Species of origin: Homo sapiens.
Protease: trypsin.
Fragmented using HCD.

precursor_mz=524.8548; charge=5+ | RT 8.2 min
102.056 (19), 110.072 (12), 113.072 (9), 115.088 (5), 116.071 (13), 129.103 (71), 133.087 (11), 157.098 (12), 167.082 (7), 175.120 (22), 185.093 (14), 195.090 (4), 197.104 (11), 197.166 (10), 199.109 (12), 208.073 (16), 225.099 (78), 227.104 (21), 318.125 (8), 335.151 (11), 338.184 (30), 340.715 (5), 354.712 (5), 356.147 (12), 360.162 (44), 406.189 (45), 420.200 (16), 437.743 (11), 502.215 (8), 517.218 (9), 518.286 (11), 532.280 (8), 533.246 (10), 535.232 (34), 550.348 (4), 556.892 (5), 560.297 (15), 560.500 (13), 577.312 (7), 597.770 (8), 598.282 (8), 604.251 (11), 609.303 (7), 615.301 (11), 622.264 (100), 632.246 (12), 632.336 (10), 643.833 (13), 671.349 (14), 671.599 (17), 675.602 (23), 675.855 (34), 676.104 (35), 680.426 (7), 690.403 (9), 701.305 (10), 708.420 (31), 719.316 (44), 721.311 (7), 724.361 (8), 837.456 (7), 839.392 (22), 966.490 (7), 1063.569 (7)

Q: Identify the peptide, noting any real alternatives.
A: {"SHLKEEDPEEPRKPASAPSEAC[Carbamidomethyl]R": "99%"}

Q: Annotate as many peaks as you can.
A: 175.120: y1; 335.151: y2; 406.189: y3; 535.232: y4; 622.264: y5; 719.316: y6; 360.162: y6²⁺; 225.099: b2; 338.184: b3; 199.109: b5³⁺; 724.361: b6; 839.392: b7; 420.200: b7²⁺; 533.246: b9²⁺; 597.770: b10²⁺; 318.125: y2-NH3; 517.218: y4-H2O; 604.251: y5-H2O; 701.305: y6-H2O; 577.312: b5-H2O; 197.104: a2; 157.098: int PS-CO; 167.082: int PS-H2O; 185.093: int PS; 227.104: int PE; 356.147: int PEE; 502.215: int KEED; 550.348: int PRKPA; 609.303: int PEEPR; 102.056: imm. E; 110.072: imm. H

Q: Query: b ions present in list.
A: b2, b3, b5, b6, b7, b9 and b10.

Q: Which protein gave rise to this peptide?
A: Rho family-interacting cell polarization regulator 2 (RIPOR2, Q9Y4F9), residues 498 to 520.

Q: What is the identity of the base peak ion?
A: What appears at m/z 622.264 is y5, namely the last 5 residues (SEACR), charge 1+.

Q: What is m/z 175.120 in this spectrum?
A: Peak m/z 175.120 -> y1: the last residue (R), charge 1+.